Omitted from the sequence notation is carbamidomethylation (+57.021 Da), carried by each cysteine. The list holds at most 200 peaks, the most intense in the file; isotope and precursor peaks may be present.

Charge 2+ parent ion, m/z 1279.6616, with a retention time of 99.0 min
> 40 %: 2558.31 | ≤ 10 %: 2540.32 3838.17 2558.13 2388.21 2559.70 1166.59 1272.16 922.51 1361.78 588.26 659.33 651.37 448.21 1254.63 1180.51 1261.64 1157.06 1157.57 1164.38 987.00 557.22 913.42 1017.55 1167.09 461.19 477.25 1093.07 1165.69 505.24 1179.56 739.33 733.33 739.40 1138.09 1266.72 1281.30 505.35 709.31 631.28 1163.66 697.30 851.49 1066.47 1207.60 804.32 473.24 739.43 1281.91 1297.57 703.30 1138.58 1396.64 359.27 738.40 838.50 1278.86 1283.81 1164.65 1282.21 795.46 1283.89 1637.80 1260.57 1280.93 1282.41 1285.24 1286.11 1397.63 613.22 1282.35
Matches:
  GIGGGYGSTQSTMVVLQALSEYLVK (60%)
Measured neutral mass: 2557.309 Da
Labelled peaks:
mz,ion
359.27,y3
477.25,a6
505.24,b6
631.28,b8-H2O
651.37,y5
738.40,y6
851.49,y7
922.51,y8
1066.47,b12
1163.66,y10
1180.51,b13-NH3
1361.78,y12
2388.21,y23
2558.31,precursor

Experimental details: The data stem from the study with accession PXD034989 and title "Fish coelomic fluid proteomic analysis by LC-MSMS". Proteolysis: trypsin. Instrument of acquisition: timsTOF Pro.